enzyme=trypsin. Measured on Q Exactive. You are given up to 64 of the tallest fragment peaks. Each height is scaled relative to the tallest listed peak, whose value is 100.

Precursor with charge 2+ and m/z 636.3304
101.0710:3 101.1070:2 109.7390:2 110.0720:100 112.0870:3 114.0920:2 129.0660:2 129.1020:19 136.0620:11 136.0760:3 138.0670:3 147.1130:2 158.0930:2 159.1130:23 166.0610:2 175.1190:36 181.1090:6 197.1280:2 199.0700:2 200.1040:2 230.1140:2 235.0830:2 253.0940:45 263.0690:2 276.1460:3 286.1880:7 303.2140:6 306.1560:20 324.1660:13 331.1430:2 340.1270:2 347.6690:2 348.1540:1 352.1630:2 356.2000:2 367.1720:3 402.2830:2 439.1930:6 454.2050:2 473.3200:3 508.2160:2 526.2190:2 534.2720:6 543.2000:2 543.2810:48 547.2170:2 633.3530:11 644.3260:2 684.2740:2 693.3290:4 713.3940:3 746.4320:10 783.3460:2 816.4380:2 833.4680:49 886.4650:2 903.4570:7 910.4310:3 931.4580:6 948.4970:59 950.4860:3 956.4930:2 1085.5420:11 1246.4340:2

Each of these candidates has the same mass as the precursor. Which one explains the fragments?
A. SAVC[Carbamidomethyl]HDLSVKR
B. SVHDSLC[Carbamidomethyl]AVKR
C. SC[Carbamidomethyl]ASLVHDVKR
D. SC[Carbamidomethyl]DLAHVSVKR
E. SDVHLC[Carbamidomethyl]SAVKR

B, SVHDSLC[Carbamidomethyl]AVKR. Matching b and y ions: 4 for A, 13 for B, 3 for C, 6 for D and 6 for E.

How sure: confident
Peak annotations:
mz,ion
110.07,imm H
948.50,y8
833.47,y7
543.28,y9^2+
253.09,internal HD
175.12,y1
159.11,a2
306.16,b3-18
324.17,b3
633.35,y5
1085.54,y9
746.43,y6
286.19,y2-17
439.19,b4
534.27,y9-18^2+
931.46,y8-17
303.21,y2
473.32,y4
112.09,imm R-17
352.16,internal VHD
816.44,y7-17
340.13,internal HDS
158.09,y1-17
101.11,imm K
508.22,b5-18
526.22,b5
402.28,y3
331.14,internal C[Carbamidomethyl]AV